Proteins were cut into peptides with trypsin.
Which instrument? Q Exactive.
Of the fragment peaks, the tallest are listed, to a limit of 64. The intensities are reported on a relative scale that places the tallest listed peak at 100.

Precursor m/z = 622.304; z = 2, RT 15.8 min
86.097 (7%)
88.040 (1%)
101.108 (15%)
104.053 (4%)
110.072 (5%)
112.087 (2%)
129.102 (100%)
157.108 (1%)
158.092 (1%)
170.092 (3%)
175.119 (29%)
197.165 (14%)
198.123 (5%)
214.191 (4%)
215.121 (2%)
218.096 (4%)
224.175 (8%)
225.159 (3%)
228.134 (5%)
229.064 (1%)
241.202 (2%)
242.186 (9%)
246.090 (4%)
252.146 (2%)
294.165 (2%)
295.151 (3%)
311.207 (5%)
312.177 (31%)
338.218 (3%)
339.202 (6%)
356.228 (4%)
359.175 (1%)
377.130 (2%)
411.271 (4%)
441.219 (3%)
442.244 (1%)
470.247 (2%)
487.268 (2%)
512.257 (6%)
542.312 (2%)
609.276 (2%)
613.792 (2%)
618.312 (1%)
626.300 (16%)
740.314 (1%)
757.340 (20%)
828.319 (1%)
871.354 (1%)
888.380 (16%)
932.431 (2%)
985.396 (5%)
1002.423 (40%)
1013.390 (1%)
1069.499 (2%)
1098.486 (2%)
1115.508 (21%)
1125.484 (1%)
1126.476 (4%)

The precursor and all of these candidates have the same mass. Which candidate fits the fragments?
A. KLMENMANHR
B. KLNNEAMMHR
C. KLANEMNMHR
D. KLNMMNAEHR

The answer is D.

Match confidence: confident
Marked peaks: 86.097 [Imm-L/I], 101.108 [a1], 104.053 [Imm-M], 110.072 [Imm-H], 112.087 [Imm-R-NH3], 157.108 [y1-H2O], 158.092 [y1-NH3], 175.119 [y1], 214.191 [a2], 218.096 [NM-CO internal], 224.175 [b2-H2O], 225.159 [b2-NH3], 228.134 [LN internal], 242.186 [b2], 246.090 [NM internal], 294.165 [y2-H2O], 295.151 [y2-NH3], 312.177 [y2], 338.218 [b3-H2O], 339.202 [b3-NH3], 356.228 [b3], 359.175 [LNM internal], 377.130 [NMM internal], 441.219 [y3], 470.247 [b4-NH3], 487.268 [b4], 512.257 [y4], 609.276 [y5-NH3], 613.792 [p-NH3^2+], 618.312 [b5], 626.300 [y5], 740.314 [y6-NH3], 757.340 [y6], 871.354 [y7-NH3], 888.380 [y7], 932.431 [b8], 985.396 [y8-NH3], 1002.423 [y8], 1069.499 [b9], 1098.486 [y9-NH3], 1115.508 [y9]